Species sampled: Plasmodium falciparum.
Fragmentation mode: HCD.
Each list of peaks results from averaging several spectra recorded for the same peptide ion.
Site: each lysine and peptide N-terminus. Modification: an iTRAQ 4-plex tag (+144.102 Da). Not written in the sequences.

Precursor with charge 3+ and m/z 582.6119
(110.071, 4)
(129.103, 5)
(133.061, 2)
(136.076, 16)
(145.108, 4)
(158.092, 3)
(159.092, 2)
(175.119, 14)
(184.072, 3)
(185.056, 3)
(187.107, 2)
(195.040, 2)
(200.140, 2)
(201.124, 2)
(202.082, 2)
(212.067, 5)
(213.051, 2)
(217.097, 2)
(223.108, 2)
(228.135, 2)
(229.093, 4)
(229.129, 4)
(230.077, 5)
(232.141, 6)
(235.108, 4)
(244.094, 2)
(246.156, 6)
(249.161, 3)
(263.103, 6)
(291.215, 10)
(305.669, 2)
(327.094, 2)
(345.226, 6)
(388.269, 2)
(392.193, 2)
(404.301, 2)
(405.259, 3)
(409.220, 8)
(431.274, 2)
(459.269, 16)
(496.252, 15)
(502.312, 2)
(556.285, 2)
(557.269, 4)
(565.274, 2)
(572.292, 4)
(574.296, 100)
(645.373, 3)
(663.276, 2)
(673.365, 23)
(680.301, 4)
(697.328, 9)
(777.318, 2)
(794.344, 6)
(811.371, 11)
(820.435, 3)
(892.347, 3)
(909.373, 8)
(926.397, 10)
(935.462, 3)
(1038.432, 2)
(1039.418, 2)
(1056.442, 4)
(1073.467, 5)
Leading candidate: SLNDVFDNNSSYAR (99%)
Formula: C71[13C]3H112N21[15N]O27; Calculated monoisotopic mass: 1744.8138 Da; Order taken from the database: N9-S10
Interpreted peaks: 136.076 = imm. Y; 145.108 = whole tag; 158.092 = y1-NH3; 175.119 = y1; 184.072 = int NS-H2O; 200.140 = int LN-CO; 202.082 = int NS; 228.135 = int LN; 229.093 = int NN; 229.129 = y2-NH3; 230.077 = int ND; 232.141 = b1; 235.108 = int YA; 246.156 = y2; 263.103 = int FD; 345.226 = b2; 392.193 = y3-NH3; 409.220 = y3; 431.274 = a3; 459.269 = b3; 496.252 = y4; 556.285 = b4-H2O; 557.269 = b4-NH3; 565.274 = y5-H2O; 574.296 = b4; 645.373 = a5; 673.365 = b5; 680.301 = y6-NH3; 697.328 = y6; 794.344 = y7-NH3; 811.371 = y7; 820.435 = b6; 909.373 = y8-NH3; 926.397 = y8; 935.462 = b7; 1056.442 = y9-NH3; 1073.467 = y9